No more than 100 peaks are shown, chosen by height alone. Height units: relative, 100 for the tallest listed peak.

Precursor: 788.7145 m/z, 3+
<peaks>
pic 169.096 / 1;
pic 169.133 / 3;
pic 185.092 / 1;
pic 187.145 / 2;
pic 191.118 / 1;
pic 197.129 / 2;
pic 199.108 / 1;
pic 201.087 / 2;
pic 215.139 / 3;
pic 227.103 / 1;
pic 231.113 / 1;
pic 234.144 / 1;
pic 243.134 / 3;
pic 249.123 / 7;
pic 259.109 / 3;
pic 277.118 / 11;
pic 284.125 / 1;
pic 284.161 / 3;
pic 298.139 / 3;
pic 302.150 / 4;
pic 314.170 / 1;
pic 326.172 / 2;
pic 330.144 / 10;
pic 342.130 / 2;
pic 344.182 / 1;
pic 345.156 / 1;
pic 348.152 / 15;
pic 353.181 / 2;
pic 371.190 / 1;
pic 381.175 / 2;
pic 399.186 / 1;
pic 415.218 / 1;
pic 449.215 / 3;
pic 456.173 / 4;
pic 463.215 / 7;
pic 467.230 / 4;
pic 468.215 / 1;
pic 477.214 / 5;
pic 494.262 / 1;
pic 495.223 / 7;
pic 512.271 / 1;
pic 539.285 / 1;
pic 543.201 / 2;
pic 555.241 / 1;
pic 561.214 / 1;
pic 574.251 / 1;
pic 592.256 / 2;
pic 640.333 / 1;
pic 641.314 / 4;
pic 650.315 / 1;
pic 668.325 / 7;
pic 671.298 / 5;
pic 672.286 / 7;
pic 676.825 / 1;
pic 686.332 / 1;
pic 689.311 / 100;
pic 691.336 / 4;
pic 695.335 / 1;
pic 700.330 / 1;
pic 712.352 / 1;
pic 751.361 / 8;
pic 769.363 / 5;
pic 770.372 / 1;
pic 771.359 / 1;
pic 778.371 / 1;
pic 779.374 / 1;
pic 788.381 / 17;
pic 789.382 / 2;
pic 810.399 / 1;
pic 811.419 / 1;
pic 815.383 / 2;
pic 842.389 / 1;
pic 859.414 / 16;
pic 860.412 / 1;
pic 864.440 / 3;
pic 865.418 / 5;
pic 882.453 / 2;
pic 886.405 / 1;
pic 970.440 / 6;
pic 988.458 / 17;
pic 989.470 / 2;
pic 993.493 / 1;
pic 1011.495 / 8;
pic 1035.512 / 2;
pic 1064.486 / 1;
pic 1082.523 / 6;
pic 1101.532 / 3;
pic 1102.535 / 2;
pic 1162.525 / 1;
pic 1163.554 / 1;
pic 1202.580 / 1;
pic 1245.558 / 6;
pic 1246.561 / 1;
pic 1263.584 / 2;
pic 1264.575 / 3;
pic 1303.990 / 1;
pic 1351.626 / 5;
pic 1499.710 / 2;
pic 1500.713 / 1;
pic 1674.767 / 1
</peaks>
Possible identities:
1) EFAFPVSSPAETLEAVPEDNSK (very high, 99%)
Modified residues: none
Calculated monoisotopic mass: 2363.1169 Da
Intensity explained: 75%
Species: Sordaria macrospora
Fragment matches: 234.144 y2, 463.215 y4, 592.256 y5, 689.311 y6, 345.156 y6^2, 859.414 y8, 988.458 y9, 1101.532 y10, 1202.580 y11, 1499.710 y14, 277.118 b2, 348.152 b3, 495.223 b4, 691.336 b6, 778.371 b7, 865.418 b8, 1162.525 b11, 1263.584 b12, 574.251 y5-H2O, 671.298 y6-H2O, 672.286 y6-NH3, 771.359 y7-NH3, 842.389 y8-NH3, 970.440 y9-H2O, 1035.512 y20-H2O^2, 259.109 b2-H2O, 330.144 b3-H2O, 477.214 b4-H2O, 1245.558 b12-H2O, 249.123 a2, 467.230 a4, 169.096 PA internal, 169.133 PV-CO internal, 185.092 SP internal, 187.145 TL-CO internal, 197.129 PV internal, 199.108 PE-CO internal, 201.087 AE internal, 215.139 TL internal, 227.103 PE internal, 243.134 LE internal, 284.161 PVS internal, 298.139 PAE internal, 314.170 LEA internal, 326.172 VPE internal, 342.130 PED internal, 344.182 ETL internal, 371.190 PVSS internal, 399.186 PAET internal, 415.218 AETL internal, 456.173 PEDN internal, 512.271 PAETL internal, 543.201 PEDNS internal, 641.314 PAETLE internal, 779.374 b7 iso1, 860.412 y8 iso1, 989.470 y9 iso1, 1102.535 y10 iso1, 1246.561 b12-H2O iso1, 1500.713 y14 iso1

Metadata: Material from Sordaria macrospora was analysed. Conditions of this sample: strain: R19027 (wild type); genotype: wild type; genome: PRJNA391581; material: mycelium; time: 7 days; medium: BMM liquid medium; method: trypsin digestion, pH 8. Proteins were subjected to digestion with trypsin.